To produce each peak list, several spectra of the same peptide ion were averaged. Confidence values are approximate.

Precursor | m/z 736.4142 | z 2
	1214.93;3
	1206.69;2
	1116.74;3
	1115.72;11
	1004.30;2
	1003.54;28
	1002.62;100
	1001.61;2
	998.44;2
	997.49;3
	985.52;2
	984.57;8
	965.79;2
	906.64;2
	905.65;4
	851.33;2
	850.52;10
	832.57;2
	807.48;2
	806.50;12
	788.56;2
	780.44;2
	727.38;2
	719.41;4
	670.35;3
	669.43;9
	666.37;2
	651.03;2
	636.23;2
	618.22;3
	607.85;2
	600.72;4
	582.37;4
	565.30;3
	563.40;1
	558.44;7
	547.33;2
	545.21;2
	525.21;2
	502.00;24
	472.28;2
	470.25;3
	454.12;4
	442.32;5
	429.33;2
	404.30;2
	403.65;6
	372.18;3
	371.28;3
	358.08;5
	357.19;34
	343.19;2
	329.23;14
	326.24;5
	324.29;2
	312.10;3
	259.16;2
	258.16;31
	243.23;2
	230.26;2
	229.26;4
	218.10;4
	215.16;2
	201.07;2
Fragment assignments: 582.37 is y6 | 669.43 is y7 | 806.50 is y8 | 905.65 is y9 | 1002.62 is y10 | 502.00 is y10(2+) | 1115.72 is y11 | 558.44 is y11(2+) | 258.16 is b3 | 357.19 is b4 | 470.25 is b5 | 1206.69 is b13 | 565.30 is y6-NH3 | 984.57 is y10-H2O | 329.23 is a4 | 442.32 is a5 | 358.08 is b4+i | 670.35 is y7+i | 807.48 is y8+i | 906.64 is y9+i | 1003.54 is y10+i | 1116.74 is y11+i
Sequence: GAEVIPVHSGSATL[Label:13C(6)]K
Estimated probability: 99%
Explained intensity: 73% | Organism: Escherichia coli | Order not shown by the fragments: G1-E3, G10-T13, L14-K15

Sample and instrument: Sample origin: Escherichia coli. Ion dissociation was performed by HCD. Fragment m/z values are accurate only to about 0.5.